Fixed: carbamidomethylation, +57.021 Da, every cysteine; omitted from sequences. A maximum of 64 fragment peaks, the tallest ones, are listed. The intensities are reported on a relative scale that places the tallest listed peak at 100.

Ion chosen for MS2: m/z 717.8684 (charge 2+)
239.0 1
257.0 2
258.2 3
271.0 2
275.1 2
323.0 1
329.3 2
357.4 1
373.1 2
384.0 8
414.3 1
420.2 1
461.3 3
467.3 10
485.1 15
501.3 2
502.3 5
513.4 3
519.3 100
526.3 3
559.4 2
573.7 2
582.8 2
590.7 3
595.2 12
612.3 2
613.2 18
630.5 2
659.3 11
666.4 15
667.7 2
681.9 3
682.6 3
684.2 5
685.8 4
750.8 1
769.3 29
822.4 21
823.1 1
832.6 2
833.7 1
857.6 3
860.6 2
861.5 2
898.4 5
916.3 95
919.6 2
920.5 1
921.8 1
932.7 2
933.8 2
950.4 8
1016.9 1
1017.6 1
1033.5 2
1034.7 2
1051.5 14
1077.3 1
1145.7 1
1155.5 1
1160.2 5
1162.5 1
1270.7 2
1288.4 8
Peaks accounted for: 275.1 -> y2 +QK; 519.3 -> y4 +PF; 666.4 -> y5 +M[+15.9949]; 822.4 -> y7 +VG; 950.4 -> y8 +Q; 1051.5 -> y9 +T; 526.3 -> y9++; 582.8 -> y10++ +L; 271.0 -> b2 +[+27.9949]-EL; 384.0 -> b3 +L; 485.1 -> b4 +T; 613.2 -> b5 +Q; 769.3 -> b7 +VG; 916.3 -> b8 +M[+15.9949]; 1288.4 -> b11 +PFQ; 1033.5 -> y9-H2O; 573.7 -> y10-H2O++; 595.2 -> b5-H2O; 898.4 -> b8-H2O; 684.2 -> a6; 1034.7 -> y9-H2O 13C
Top candidate: [+27.9949]-ELLTQVGM[+15.9949]PFQK (90%)
Mods: formylation on the N-terminus and oxidation on M8
Monoisotopic mass: 1433.7225 Da
Precursor error: -0.1 ppm
Source protein: Large ribosomal subunit protein uL5 (rplE, P12877)
Protein positions: 168-179
Organism: Bacillus subtilis
Order not shown by the fragments: E1-L2, V6-G7, P9-F10

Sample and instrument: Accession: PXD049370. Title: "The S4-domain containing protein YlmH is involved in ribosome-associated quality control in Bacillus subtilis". The biological material was derived from Bacillus subtilis subsp. subtilis str. 168. Sample conditions: strain: 168; material: cells; medium: LB; extract: anti-FLAG affinity pull-down, in-gel tryptic digest. Peptides were generated by digestion with trypsin. Instrument = Q Exactive Plus. MS2 resolution: low (0.5 m/z tolerance).